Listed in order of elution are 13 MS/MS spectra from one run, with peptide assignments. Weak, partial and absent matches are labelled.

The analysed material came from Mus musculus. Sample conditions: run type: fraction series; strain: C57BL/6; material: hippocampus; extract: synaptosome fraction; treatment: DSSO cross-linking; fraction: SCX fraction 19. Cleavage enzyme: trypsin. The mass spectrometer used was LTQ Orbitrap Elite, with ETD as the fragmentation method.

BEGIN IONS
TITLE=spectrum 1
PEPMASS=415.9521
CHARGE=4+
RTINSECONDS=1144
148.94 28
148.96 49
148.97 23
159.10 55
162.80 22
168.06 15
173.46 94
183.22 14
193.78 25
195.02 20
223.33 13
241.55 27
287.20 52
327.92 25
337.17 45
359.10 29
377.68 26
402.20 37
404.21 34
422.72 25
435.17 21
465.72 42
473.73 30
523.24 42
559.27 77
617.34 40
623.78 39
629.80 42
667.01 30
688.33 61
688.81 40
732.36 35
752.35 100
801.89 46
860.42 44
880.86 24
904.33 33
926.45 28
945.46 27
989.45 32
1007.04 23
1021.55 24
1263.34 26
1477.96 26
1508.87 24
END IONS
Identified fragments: {"159.10": "z_1+ +R", "287.20": "z_2+ +K", "337.17": "z_5++ +QEE", "465.72": "z_8++ +AGE", "523.24": "z_9++ +D", "629.80": "z_11++ +RG", "404.21": "c_4+", "617.34": "c_6+ +RG", "732.36": "c_7+ +D", "860.42": "c_9+ +AG", "989.45": "c_10+ +E", "559.27": "c_11++ +Q", "623.78": "c_12++ +E", "752.35": "c_14++ +EK"}
Putative peptide: SPTTRGDAGEQEEKR - near certain
Theoretical neutral mass: 1659.7812 Da
Explained intensity: 42%
Bonds covered: 9 of 14

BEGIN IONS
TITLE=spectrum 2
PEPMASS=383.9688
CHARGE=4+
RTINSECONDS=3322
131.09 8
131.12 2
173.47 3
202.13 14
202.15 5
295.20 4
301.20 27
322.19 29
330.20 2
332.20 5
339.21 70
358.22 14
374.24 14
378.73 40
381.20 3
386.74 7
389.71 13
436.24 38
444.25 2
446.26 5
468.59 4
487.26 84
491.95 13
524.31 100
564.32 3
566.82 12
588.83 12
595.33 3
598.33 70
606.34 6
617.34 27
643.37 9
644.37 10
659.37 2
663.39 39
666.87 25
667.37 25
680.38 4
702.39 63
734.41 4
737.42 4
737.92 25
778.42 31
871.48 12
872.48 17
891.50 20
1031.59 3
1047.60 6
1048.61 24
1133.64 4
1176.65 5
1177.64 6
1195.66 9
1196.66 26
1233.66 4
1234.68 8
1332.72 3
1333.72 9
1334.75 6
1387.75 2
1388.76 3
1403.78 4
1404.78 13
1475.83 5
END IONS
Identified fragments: {"374.24": "y_4+", "131.09": "z_1+ +K", "202.13": "z_2+ +A", "301.20": "z_3+ +V", "358.22": "z_4+ +G", "487.26": "z_5+ +E", "643.37": "z_6+ +R", "322.19": "z_6++", "378.73": "z_7++ +L", "871.48": "z_8+ +D", "436.24": "z_8++", "1195.66": "z_11+ +QPV", "598.33": "z_11++", "131.12": "c_1+ +L", "202.15": "c_2+ +A", "339.21": "c_3+ +H", "564.32": "c_5+ +QP", "663.39": "c_6+ +V", "332.20": "c_6++", "778.42": "c_7+ +D", "389.71": "c_7++", "891.50": "c_8+ +L", "446.26": "c_8++", "1047.60": "c_9+ +R", "524.31": "c_9++", "1176.65": "c_10+ +E", "588.83": "c_10++", "1233.66": "c_11+ +G", "617.34": "c_11++", "666.87": "c_12++ +V", "1403.78": "c_13+ +A", "702.39": "c_13++", "644.37": "z_6+H+", "872.48": "z_8+H+", "1196.66": "z_11+H+", "1333.72": "z_12+H+", "667.37": "c_12++ M+1"}
Putative peptide: LAHQPVDLREGVAK - near certain
Theoretical neutral mass: 1531.8471 Da
Explained intensity: 83%
Bonds covered: 12 of 13

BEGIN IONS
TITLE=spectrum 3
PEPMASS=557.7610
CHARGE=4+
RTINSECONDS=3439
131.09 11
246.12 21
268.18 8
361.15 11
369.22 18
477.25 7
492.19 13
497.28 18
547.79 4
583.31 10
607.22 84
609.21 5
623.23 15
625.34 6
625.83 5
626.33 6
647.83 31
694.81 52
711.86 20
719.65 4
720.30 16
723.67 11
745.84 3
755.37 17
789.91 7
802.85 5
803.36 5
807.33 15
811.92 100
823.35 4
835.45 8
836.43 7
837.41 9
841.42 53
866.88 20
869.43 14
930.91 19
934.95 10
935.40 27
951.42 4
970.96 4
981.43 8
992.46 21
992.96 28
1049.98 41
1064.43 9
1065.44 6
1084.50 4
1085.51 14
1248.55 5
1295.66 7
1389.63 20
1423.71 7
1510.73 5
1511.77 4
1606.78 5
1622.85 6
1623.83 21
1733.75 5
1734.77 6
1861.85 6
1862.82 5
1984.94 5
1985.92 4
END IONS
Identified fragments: {"623.23": "y_5+", "823.35": "y_7+ +SL", "1248.55": "y_11+", "131.09": "z_1+ +K", "246.12": "z_2+ +D", "361.15": "z_3+ +D", "492.19": "z_4+ +M", "607.22": "z_5+ +D", "720.30": "z_6+ +L", "807.33": "z_7+ +S", "935.40": "z_8+ +Q", "1064.43": "z_9+ +E", "694.81": "z_12++ +RPA", "802.85": "z_14++ +DT", "866.88": "z_15++ +Q", "930.91": "z_16++ +Q", "268.18": "c_2+ +HL", "369.22": "c_3+ +T", "497.28": "c_4+ +Q", "625.34": "c_5+ +Q", "841.42": "c_7+ +DT", "547.79": "c_9++ +RP", "583.31": "c_10++ +A", "647.83": "c_11++ +E", "711.86": "c_12++ +Q", "755.37": "c_13++ +S", "811.92": "c_14++ +L", "869.43": "c_15++ +D", "934.95": "c_16++ +M", "992.46": "c_17++ +D", "1049.98": "c_18++ +D", "1065.44": "z_9+H+", "1389.63": "z_12+H+", "992.96": "c_17++ M+1"}
Putative peptide: HLTQQDTRPAEQSLDMDDK - near certain
Theoretical neutral mass: 2227.0175 Da
Explained intensity: 79%
Bonds covered: 15 of 18

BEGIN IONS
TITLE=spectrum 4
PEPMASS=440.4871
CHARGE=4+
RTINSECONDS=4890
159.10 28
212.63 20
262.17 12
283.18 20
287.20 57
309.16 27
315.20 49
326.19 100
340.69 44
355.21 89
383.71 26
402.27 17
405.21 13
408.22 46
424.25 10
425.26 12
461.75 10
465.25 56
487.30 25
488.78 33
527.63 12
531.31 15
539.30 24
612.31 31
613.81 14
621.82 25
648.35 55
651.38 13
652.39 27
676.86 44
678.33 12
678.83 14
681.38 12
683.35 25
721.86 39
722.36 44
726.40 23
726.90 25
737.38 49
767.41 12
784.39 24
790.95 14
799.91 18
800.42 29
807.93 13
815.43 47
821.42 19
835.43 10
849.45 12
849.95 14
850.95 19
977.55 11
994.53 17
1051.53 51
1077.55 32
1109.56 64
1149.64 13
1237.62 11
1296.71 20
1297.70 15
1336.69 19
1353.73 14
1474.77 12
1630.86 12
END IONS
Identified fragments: {"287.20": "z_2+ +RK", "424.25": "z_3+ +H", "212.63": "z_3++", "262.17": "z_4++ +V", "651.38": "z_5+ +Q", "326.19": "z_5++", "1109.56": "c_10+", "1237.62": "c_11+ +Q", "1336.69": "c_12+ +V", "737.38": "c_13++ +H", "815.43": "c_14++ +R", "425.26": "z_3+H+", "652.39": "z_5+H+"}
Putative peptide: EYVGFATLPNQVHRK - very likely
Theoretical neutral mass: 1757.9213 Da
Explained intensity: 26%
Bonds covered: 5 of 14

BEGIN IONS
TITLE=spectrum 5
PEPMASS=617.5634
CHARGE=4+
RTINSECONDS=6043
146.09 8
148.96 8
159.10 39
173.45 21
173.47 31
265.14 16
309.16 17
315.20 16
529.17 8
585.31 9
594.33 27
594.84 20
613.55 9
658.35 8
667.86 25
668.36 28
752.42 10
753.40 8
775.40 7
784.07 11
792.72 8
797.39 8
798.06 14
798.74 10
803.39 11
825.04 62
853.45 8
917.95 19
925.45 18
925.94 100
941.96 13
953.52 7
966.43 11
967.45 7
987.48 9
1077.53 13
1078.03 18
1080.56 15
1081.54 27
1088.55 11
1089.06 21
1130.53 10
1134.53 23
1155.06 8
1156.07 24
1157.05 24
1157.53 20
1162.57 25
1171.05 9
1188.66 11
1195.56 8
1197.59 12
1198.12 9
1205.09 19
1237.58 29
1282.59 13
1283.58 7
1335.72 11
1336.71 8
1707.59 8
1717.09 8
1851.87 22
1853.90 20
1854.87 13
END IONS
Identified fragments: {"159.10": "z_1+ +R", "315.20": "z_2+ +R", "594.33": "z_10++", "667.86": "z_11++ +F", "1080.56": "z_20++", "146.09": "c_1+ +Q", "309.16": "c_2+ +Y", "966.43": "c_9+", "1134.53": "c_11+ +AP", "1077.53": "c_20++", "1188.66": "z_10+H+", "1335.72": "z_11+H+", "668.36": "z_11++ M+1", "1078.03": "c_20++ M+1"}
Putative peptide: QYSMEAAPAAPFRPSQGFLSRR - very likely
Theoretical neutral mass: 2466.2226 Da
Explained intensity: 24%
Bonds covered: 7 of 21

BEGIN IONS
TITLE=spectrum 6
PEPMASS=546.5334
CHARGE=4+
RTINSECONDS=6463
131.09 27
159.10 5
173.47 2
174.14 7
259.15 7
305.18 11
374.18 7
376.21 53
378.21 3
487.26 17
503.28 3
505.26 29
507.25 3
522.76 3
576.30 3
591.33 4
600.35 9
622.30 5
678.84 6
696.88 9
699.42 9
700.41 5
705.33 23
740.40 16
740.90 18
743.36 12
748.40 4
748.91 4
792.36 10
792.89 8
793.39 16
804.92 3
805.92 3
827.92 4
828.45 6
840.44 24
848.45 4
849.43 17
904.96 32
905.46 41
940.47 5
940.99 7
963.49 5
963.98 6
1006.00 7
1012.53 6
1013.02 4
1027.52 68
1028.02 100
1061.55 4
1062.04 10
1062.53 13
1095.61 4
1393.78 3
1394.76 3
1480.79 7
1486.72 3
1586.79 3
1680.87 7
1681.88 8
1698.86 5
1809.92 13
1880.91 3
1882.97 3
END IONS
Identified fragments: {"503.28": "y_4+", "131.09": "z_1+ +K", "259.15": "z_2+ +Q", "374.18": "z_3+ +D", "487.26": "z_4+ +L", "600.35": "z_5+ +I", "699.42": "z_6+ +V", "828.45": "z_7+ +E", "696.88": "z_12++", "740.40": "z_13++ +S", "804.92": "z_14++ +E", "840.44": "z_15++ +A", "904.96": "z_16++ +E", "940.47": "z_17++ +A", "1006.00": "z_18++ +M", "174.14": "c_1+ +R", "305.18": "c_2+ +M", "376.21": "c_3+ +A", "505.26": "c_4+ +E", "576.30": "c_5+ +A", "705.33": "c_6+ +E", "792.36": "c_7+ +S", "622.30": "c_11++", "678.84": "c_12++ +L", "743.36": "c_13++ +E", "792.89": "c_14++ +V", "849.43": "c_15++ +I", "963.49": "c_17++ +LD", "1027.52": "c_18++ +Q", "1809.92": "z_16+H+", "740.90": "z_13++ M+1", "905.46": "z_16++ M+1", "1028.02": "c_18++ M+1"}
Putative peptide: RMAEAESQVSHLEVILDQK - near certain
Theoretical neutral mass: 2182.1052 Da
Explained intensity: 79%
Bonds covered: 15 of 18

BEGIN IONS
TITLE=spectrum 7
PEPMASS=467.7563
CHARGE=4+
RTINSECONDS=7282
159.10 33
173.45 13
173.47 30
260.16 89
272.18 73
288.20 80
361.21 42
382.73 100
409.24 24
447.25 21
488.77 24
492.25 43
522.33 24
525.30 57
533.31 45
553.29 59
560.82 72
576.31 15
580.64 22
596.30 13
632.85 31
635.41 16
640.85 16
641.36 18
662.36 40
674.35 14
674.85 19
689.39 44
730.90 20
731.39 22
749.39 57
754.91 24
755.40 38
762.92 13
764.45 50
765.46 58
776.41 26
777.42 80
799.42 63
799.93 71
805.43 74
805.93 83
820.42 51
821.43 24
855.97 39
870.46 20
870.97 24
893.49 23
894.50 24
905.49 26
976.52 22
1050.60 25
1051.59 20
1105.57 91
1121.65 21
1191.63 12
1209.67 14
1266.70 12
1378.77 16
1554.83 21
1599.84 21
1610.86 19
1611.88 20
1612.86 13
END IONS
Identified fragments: {"288.20": "y_2+ +LR", "159.10": "z_1+ +R", "272.18": "z_2+ +L", "409.24": "z_3+ +H", "522.33": "z_4+ +L", "635.41": "z_5+ +I", "764.45": "z_6+ +E", "382.73": "z_6++", "893.49": "z_7+ +E", "447.25": "z_7++", "525.30": "z_8++ +R", "560.82": "z_9++ +A", "632.85": "z_11++ +GS", "689.39": "z_12++ +L", "754.91": "z_13++ +M", "805.43": "z_14++ +T", "260.16": "c_2+ +LE", "361.21": "c_3+ +T", "492.25": "c_4+ +M", "662.36": "c_6+ +LG", "749.39": "c_7+ +S", "820.42": "c_8+ +A", "976.52": "c_9+ +R", "488.77": "c_9++", "1105.57": "c_10+ +E", "553.29": "c_10++", "674.35": "c_12++ +EI", "730.90": "c_13++ +L", "799.42": "c_14++ +H", "855.97": "c_15++ +L", "765.46": "z_6+H+", "894.50": "z_7+H+", "1050.60": "z_8+H+", "1121.65": "z_9+H+", "1378.77": "z_12+H+", "799.93": "c_14++ M+1", "805.93": "z_14++ M+1"}
Putative peptide: LETMLGSAREEILHLR - near certain
Theoretical neutral mass: 1866.9986 Da
Explained intensity: 73%
Bonds covered: 14 of 15

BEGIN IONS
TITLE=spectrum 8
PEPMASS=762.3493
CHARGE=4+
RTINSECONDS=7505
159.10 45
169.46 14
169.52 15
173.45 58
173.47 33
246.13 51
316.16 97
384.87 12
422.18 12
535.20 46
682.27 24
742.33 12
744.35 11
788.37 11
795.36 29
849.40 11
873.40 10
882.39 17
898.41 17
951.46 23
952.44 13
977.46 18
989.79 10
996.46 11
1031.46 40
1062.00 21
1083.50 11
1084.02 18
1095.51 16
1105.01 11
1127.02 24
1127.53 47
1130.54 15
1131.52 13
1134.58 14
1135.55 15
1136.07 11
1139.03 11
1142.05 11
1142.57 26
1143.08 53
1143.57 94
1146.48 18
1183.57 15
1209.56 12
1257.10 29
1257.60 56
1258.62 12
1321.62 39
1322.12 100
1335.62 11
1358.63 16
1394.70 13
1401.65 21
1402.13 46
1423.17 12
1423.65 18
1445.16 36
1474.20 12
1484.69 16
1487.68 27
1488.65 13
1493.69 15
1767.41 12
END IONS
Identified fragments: {"422.18": "y_3+ +C(+57.02)SR", "898.41": "y_7+", "159.10": "z_1+ +R", "246.13": "z_2+ +S", "535.20": "z_4+ +EC(+57.02)", "682.27": "z_5+ +F", "795.36": "z_6+ +L", "882.39": "z_7+ +S", "1095.51": "z_10+ +AAA", "1209.56": "z_11+ +N", "873.40": "z_17++", "951.46": "z_18++ +R", "1130.54": "z_21++ +GWD", "788.37": "c_6+", "1031.46": "c_8+ +GW", "1146.48": "c_9+ +D", "1083.50": "c_20++", "1127.02": "c_21++ +S", "1183.57": "c_22++ +L", "1257.10": "c_23++ +F", "1321.62": "c_24++ +E", "1401.65": "c_25++ +C(+57.02)", "1445.16": "c_26++ +S", "1127.53": "c_21++ M+1", "1257.60": "c_23++ M+1", "1322.12": "c_24++ M+1"}
Putative peptide: WESPDRGWDREPPAAANAAASLFEC(+57.02)SR - near certain
Theoretical neutral mass: 3045.3788 Da
Explained intensity: 48%
Bonds covered: 13 of 26

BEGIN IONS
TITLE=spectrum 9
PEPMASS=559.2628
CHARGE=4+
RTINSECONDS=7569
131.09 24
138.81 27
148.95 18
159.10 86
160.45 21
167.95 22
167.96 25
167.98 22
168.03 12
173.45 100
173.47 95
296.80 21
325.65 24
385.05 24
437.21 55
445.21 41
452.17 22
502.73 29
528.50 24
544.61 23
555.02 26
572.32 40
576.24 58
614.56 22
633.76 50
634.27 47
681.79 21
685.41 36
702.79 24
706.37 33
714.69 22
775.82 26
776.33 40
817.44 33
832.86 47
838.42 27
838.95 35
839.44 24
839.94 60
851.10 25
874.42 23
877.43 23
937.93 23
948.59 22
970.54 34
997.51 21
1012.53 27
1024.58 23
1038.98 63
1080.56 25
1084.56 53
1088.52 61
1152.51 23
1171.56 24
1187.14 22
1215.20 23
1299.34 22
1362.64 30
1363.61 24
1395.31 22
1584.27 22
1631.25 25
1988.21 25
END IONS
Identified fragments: {"159.10": "z_1+ +R", "437.21": "z_6++", "502.73": "z_7++ +M", "576.24": "z_8++ +M(+15.99)", "633.76": "z_9++ +D", "775.82": "z_11++ +FH", "572.32": "c_5+", "685.41": "c_6+ +I", "1084.56": "c_9+ +FHD", "1362.64": "c_11+ +M(+15.99)M", "1038.98": "c_16++"}
Putative peptide: NVMIPIFHDM(+15.99)MDWEQRR - very likely; else NVMIPIFHDMM(+15.99)DWEQRR - long shot
Theoretical neutral mass: 2233.0231 Da
Explained intensity: 25%
Bonds covered: 7 of 16

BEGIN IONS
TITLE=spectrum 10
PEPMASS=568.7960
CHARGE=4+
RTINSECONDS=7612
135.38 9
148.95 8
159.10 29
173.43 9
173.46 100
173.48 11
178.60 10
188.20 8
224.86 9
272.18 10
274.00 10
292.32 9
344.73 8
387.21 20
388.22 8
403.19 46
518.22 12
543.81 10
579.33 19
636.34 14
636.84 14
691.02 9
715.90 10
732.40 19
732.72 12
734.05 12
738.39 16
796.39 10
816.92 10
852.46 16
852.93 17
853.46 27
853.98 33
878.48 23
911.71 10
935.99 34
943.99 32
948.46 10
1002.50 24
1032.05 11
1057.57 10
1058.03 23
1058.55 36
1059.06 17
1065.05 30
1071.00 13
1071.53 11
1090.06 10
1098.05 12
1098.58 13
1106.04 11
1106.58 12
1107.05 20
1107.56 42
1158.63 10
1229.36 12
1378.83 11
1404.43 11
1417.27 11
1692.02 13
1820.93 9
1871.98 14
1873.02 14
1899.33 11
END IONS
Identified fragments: {"159.10": "z_1+ +R", "387.21": "z_3+ +DL", "543.81": "z_9++", "579.33": "z_10++ +A", "636.34": "z_11++ +N", "878.48": "z_15++", "935.99": "z_16++ +D", "403.19": "c_3+ +QEQ", "518.22": "c_4+ +D", "1002.50": "c_8+", "943.99": "c_16++", "1058.03": "c_18++ +DL", "388.22": "z_3+H+", "1871.98": "z_16+H+", "636.84": "z_11++ M+1"}
Putative peptide: QEQDRNTLNALTSELRDLR - very likely
Theoretical neutral mass: 2271.1567 Da
Explained intensity: 30%
Bonds covered: 7 of 18

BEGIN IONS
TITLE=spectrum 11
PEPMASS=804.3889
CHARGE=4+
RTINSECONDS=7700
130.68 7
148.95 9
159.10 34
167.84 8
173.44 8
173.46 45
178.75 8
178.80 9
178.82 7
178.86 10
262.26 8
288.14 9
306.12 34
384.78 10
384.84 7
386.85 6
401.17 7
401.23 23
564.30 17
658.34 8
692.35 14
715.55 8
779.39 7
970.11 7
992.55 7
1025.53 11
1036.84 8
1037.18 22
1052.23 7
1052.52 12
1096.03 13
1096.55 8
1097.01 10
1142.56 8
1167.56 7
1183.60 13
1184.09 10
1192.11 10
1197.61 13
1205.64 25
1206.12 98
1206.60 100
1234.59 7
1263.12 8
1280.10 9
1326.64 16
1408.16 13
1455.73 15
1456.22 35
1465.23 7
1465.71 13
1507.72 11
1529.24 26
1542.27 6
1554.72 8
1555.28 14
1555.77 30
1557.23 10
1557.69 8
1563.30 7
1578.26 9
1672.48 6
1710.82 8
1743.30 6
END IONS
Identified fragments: {"159.10": "z_1+ +R", "288.14": "z_2+ +E", "401.23": "z_3+ +L", "564.30": "z_4+ +Y", "692.35": "z_5+ +Q", "1025.53": "z_8+ +LYG", "1455.73": "z_25++", "306.12": "c_2+ +C(+57.02)Q", "658.34": "c_5+ +RPV", "1183.60": "c_9+", "1096.03": "c_19++", "1326.64": "c_23++", "1408.16": "c_24++ +Y", "1529.24": "c_26++ +LE", "1456.22": "z_25++ M+1"}
Putative peptide: C(+57.02)QRPVEPLWVEGAGHNDVELYGQYLER - very likely
Theoretical neutral mass: 3213.5302 Da
Explained intensity: 29%
Bonds covered: 9 of 26

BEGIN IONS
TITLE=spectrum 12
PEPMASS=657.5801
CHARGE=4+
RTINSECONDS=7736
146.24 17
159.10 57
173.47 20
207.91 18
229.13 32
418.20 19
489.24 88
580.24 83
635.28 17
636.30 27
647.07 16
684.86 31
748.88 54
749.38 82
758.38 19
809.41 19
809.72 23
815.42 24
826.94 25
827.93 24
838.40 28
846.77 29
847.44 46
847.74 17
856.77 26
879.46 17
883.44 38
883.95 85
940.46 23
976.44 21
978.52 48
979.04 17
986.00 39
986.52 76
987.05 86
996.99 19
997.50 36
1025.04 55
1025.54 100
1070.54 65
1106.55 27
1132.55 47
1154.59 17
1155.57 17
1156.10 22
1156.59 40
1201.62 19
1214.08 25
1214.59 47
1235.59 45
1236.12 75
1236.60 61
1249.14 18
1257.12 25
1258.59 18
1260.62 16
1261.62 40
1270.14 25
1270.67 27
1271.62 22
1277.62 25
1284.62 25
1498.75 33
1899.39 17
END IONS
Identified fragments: {"159.10": "z_1+ +R", "418.20": "z_3+ +VC(+57.02)", "489.24": "z_4+ +A", "636.30": "z_5+ +F", "749.38": "z_6+ +L", "684.86": "z_12++", "748.88": "z_13++ +Q", "826.94": "z_14++ +R", "1025.04": "z_17++ +WPI", "580.24": "c_5+", "976.44": "c_8+ +WPI", "1132.55": "c_9+ +R", "1260.62": "c_10+ +Q", "758.38": "c_13++ +APS", "883.44": "c_15++ +LH", "940.46": "c_16++ +N", "996.99": "c_17++ +L", "1070.54": "c_18++ +F", "1235.59": "c_21++ +AVC(+57.02)", "1201.62": "z_10+H+", "1025.54": "z_17++ M+1"}
Putative peptide: VSEC(+57.02)SWPIRQAPSLHNLFAVC(+57.02)R - near certain
Theoretical neutral mass: 2626.2897 Da
Explained intensity: 41%
Bonds covered: 11 of 21

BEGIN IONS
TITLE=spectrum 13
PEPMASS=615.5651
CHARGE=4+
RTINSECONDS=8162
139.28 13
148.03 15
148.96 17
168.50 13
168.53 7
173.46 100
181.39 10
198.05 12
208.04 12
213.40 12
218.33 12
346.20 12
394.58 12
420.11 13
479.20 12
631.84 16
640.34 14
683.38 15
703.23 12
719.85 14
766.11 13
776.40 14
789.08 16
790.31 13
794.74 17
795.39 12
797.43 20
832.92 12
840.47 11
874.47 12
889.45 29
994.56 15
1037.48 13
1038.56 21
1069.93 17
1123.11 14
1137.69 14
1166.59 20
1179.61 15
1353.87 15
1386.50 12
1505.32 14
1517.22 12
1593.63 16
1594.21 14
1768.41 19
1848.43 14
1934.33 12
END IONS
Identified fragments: {"889.45": "z_14++", "683.38": "c_6+", "797.43": "c_7+ +N", "1038.56": "c_9+ +QI"}
Putative peptide: SIQSLHNQIC(+57.02)SFEIEIERQK - toss-up